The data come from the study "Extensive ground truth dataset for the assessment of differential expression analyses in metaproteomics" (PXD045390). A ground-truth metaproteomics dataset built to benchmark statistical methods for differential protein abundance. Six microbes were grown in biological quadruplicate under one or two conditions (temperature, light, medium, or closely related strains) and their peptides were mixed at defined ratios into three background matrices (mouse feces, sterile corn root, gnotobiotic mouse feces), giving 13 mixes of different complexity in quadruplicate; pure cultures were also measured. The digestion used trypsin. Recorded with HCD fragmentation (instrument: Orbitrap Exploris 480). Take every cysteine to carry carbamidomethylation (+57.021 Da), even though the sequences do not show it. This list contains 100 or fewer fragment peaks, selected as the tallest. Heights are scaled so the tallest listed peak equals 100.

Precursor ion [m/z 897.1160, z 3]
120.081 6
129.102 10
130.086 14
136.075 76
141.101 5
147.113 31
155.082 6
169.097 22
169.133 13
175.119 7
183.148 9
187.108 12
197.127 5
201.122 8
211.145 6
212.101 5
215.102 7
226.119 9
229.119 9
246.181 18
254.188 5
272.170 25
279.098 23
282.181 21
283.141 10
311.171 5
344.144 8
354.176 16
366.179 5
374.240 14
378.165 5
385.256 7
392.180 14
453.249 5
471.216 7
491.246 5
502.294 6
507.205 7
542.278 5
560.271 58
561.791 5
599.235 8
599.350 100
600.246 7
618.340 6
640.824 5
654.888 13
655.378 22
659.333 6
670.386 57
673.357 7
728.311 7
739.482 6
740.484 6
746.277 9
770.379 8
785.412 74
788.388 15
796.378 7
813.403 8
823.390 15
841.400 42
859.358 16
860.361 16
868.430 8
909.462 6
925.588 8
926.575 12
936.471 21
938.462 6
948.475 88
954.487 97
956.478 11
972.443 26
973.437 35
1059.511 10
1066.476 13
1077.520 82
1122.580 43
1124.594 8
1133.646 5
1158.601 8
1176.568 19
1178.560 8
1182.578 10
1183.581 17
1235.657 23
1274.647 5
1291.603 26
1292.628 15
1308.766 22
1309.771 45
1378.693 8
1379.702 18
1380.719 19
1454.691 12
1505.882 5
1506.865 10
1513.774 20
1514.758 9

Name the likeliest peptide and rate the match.
- AGGDGLEQLLPALYDVEYDAPQGAVK: 0.99

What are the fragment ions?
y1-18: 129.102
y1-17: 130.086
imm Y: 136.075
internal PA-28: 141.101
y1: 147.113
internal PA: 169.097
internal LP-28: 183.148
internal DV-28: 187.108
internal VE-28: 201.122
internal LP: 211.145
internal DV: 215.102
internal PQ: 226.119
internal VE: 229.119
y2: 246.181
internal YD: 279.098
internal LPA: 282.181
internal PQG: 283.141
internal DVE: 344.144
internal APQG: 354.176
y4: 374.240
internal YDV: 378.165
internal LYD: 392.180
b6: 471.216
internal LYDV: 491.246
y5: 502.294
internal YDVE: 507.205
internal PALYD: 560.271
y6: 599.350
y7: 670.386
b8: 728.311
y8: 785.412
a9: 813.403
b9-18: 823.390
b9: 841.400
y16^2: 868.430
b10-18: 936.471
y9: 948.475
b10: 954.487
y10-18: 1059.511
y10: 1077.520
b12: 1122.580
y11: 1176.568
b13: 1235.657
y12: 1291.603
b14-18: 1380.719
y13: 1454.691
b15: 1513.774

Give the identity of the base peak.
The peak at m/z 599.350 is the ion y6, which here means the last 6 residues (PQGAVK), charge 1+.

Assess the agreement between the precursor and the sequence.
From the calculated m/z, 897.1167, an error of -0.8 ppm follows.